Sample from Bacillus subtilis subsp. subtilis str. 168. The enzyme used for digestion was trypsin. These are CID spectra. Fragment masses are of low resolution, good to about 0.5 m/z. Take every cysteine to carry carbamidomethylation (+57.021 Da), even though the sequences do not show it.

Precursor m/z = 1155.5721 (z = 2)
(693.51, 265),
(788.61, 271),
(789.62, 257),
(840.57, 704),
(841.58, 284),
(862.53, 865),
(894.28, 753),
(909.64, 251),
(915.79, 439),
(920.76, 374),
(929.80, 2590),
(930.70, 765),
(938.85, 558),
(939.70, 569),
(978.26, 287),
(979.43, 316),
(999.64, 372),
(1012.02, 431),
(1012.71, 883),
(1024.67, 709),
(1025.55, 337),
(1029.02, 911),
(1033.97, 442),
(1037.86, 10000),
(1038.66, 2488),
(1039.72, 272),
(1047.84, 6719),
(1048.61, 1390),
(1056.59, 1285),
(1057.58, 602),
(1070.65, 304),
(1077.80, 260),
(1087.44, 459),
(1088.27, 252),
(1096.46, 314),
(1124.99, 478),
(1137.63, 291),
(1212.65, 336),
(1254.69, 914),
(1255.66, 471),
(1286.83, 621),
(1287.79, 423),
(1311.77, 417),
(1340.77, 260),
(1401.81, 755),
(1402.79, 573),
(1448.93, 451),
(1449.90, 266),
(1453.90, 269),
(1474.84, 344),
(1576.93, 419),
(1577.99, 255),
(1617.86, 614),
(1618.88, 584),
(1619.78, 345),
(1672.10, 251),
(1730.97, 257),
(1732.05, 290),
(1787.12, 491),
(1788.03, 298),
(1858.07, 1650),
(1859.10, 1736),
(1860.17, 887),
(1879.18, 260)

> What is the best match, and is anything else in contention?
HVPVFISEDMVGHKLGEFAPT
ID confidence: very strong

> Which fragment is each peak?
m/z 693.51: b6
m/z 862.53: y8
m/z 909.64: b8
m/z 929.80: b17-H2O++
m/z 939.70: y17++
m/z 999.64: y9
m/z 1024.67: b9
m/z 1025.55: b9 isotope
m/z 1037.86: y19++
m/z 1047.84: b19++
m/z 1056.59: y10
m/z 1057.58: y10 isotope
m/z 1254.69: b11
m/z 1255.66: b11 isotope
m/z 1286.83: y12
m/z 1287.79: y12 isotope
m/z 1311.77: b12
m/z 1401.81: y13
m/z 1402.79: y13 isotope
m/z 1448.93: b13
m/z 1449.90: b13 isotope
m/z 1576.93: b14
m/z 1577.99: b14 isotope
m/z 1617.86: y15
m/z 1618.88: y15 isotope
m/z 1672.10: b15-H2O
m/z 1730.97: y16
m/z 1732.05: y16 isotope
m/z 1858.07: b17-H2O
m/z 1859.10: b17-H2O isotope